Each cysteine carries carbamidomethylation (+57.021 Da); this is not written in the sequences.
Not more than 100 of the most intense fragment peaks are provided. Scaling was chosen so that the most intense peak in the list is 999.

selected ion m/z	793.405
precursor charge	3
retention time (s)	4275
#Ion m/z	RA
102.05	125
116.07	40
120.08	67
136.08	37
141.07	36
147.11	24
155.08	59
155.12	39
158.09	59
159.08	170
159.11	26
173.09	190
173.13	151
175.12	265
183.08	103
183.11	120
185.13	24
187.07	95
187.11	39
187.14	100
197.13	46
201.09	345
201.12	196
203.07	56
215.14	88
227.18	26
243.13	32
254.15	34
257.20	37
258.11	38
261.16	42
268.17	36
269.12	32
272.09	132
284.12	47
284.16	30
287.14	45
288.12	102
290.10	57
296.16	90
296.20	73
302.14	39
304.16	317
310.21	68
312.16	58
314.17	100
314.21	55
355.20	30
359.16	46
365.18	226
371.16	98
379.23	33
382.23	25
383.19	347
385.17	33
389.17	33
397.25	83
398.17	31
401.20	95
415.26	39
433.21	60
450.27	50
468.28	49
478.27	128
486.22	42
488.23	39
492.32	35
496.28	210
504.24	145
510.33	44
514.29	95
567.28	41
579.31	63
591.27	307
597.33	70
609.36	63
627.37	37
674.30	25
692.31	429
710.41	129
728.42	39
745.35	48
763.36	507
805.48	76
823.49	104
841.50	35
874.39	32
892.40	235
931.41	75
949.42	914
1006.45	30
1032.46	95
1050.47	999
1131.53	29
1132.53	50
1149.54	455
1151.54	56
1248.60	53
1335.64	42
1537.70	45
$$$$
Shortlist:
* EALSILTISDSVVTGEATSAEER 99%
Chemical formula: C99H168N26O41; Backbone bonds with an ion: 19 of 22; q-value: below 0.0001; Source protein: Uridine phosphorylase (deoD, A0A0B7GV64); Residues: 194-216; Neutral mass: 2377.193 Da; Residues the ladder does not order: E1-A2, S9-D10, A17-T18
Assignments: 141.07: internal TG-H2O, 158.09: y1-NH3+, 159.08: internal TG, 159.11: internal SV-CO, 173.09: a2+, 173.13: internal LS-CO, 175.12: y1+, 183.08: b2-H2O+, 183.11: internal LS-H2O, 185.13: internal AL, 187.07: internal GE, 187.11: internal SV, 187.14: internal LT-CO, 197.13: internal LT-H2O, 201.09: b2+, 201.12: internal LS, 203.07: internal SD, 215.14: internal LT, 227.18: internal IL, 258.11: internal GEA, 272.09: internal SDS-H2O, 284.12: internal DSV-H2O, 287.14: y2-NH3+, 288.12: internal TGE, 290.10: internal SDS, 296.16: b3-H2O+, 296.20: internal LSI-H2O, 302.14: internal DSV, 304.16: y2+, 314.17: b3+, 314.21: internal LSI, 359.16: internal TGEA, 383.19: b4-H2O+, 389.17: internal SDSV, 401.20: b4+, 415.26: internal SILT, 433.21: y3+, 496.28: b5-H2O+, 504.24: y4+, 514.29: b5+, 591.27: y5+, 609.36: b6-H2O+, 627.37: b6+, 710.41: b7-H2O+, 728.42: b7+, 745.35: y7-H2O+, 763.36: y7+, 823.49: b8-H2O+, 841.50: b8+, 874.39: y8-H2O+, 892.40: y8+, 931.41: y9-H2O+, 949.42: y9+, 1032.46: y10-H2O+, 1050.47: y10+, 1131.53: y11-H2O+, 1149.54: y11+, 1248.60: y12+, 1335.64: y13+, 1537.70: y15+

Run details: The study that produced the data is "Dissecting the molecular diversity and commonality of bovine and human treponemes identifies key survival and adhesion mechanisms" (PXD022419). Digestion was done with trypsin. The mass spectrometer was Q Exactive.